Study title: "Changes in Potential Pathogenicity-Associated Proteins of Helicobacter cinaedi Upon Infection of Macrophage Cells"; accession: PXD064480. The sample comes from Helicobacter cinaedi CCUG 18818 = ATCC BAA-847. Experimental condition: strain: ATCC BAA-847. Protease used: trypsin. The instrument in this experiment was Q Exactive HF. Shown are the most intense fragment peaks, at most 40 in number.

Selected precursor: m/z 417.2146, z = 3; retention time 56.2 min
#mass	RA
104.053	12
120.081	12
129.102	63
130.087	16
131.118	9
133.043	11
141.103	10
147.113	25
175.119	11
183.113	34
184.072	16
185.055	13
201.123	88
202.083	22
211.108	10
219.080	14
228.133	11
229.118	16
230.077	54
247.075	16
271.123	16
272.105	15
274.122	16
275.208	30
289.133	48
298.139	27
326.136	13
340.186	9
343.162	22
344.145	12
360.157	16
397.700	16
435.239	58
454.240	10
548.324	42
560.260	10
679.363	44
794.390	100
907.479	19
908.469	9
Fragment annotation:
147.113: y1
275.208: y2
435.239: y3
548.324: y4
679.363: y5
340.186: y5++
794.390: y6
397.700: y6++
907.479: y7
454.240: y7++
228.133: b2
343.162: b3
129.102: y1-H2O
130.087: y1-NH3
560.260: y9-NH3++
211.108: b2-NH3
326.136: b3-NH3
201.123: int. DI-CO
202.083: int. ND-CO
219.080: int. DM-CO
229.118: int. DI
230.077: int. ND
247.075: int. DM
274.122: int. LC[Carbamidomethyl]
289.133: int. C[Carbamidomethyl]K
344.145: int. DID
360.157: int. IDM
104.053: immonium M
133.043: immonium C(cam)
Shortlist:
* LNDIDMLC[Carbamidomethyl]KK: high
Backbone bonds with an ion: 8 of 9 | Organism: Helicobacter cinaedi | Precursor neutral mass: 1248.622 Da | Stretches of unproven order: L1-N2